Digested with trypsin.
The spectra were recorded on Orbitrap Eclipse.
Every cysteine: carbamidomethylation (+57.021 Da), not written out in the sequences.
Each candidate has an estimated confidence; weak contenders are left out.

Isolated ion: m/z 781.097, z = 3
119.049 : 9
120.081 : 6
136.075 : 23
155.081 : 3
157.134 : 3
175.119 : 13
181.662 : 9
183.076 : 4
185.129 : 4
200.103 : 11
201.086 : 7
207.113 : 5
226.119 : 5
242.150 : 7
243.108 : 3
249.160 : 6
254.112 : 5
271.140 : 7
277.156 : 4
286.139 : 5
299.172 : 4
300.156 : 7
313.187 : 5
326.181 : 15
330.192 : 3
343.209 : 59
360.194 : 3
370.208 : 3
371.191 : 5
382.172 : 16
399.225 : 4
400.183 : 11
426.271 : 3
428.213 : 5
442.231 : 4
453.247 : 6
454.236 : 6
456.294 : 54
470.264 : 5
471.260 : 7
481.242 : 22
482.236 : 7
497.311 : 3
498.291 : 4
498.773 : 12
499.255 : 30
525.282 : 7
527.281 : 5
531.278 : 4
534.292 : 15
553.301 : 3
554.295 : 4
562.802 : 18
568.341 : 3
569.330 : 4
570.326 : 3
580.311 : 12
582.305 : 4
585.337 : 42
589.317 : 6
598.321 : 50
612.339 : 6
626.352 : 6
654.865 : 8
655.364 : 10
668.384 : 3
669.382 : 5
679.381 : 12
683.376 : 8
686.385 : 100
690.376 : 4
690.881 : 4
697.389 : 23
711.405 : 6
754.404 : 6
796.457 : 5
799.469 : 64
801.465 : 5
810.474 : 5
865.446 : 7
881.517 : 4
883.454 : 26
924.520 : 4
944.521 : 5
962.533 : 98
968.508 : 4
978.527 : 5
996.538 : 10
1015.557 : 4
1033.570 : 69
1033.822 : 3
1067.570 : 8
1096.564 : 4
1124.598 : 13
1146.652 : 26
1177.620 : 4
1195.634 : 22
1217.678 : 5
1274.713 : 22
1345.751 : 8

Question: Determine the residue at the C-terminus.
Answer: R (arginine).

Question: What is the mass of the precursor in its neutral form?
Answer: 2340.269 Da, i.e. (m/z − 1.00728) × 3.

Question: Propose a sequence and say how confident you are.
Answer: EAAQVVVGELAGALAYLTELPAR - 0.99

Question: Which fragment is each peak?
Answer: 136.075 [imm(Y)], 157.134 [internal LA-28], 175.119 [y1], 183.076 [b2-18], 185.129 [internal LA], 200.103 [internal AQ], 201.086 [b2], 242.150 [internal LAG], 249.160 [internal YL-28], 254.112 [b3-18], 271.140 [internal AAQ], 277.156 [internal YL], 286.139 [internal VGE], 299.172 [internal AQV], 300.156 [internal GEL], 313.187 [internal LAGA], 326.181 [y3-17], 343.209 [y3], 370.208 [internal AAQV], 371.191 [internal GELA], 382.172 [b4-18], 399.225 [internal VGEL], 400.183 [b4], 426.271 [internal QVVV], 456.294 [y4], 471.260 [a5], 481.242 [b5-18], 499.255 [b5], 570.326 [a6], 580.311 [b6-18], 585.337 [y5], 598.321 [b6], 679.381 [b7-18], 686.385 [y6], 697.389 [b7], 754.404 [b8], 799.469 [y7], 865.446 [b9-18], 883.454 [b9], 944.521 [y8-18], 962.533 [y8], 978.527 [b10-18], 996.538 [b10], 1015.557 [y9-18], 1033.570 [y9], 1067.570 [b11], 1124.598 [b12], 1146.652 [y10], 1177.620 [b13-18], 1195.634 [b13], 1274.713 [y12], 1345.751 [y13]

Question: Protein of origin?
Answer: Cobalamin-independent methionine synthase MetE C-terminal/archaeal domain-containing protein (Rv3015c, I6YAW3), residues 20 to 42.

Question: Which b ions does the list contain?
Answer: b2, b4, b5, b6, b7, b8, b9, b10, b11, b12 and b13.

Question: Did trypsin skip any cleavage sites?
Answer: Count: 0.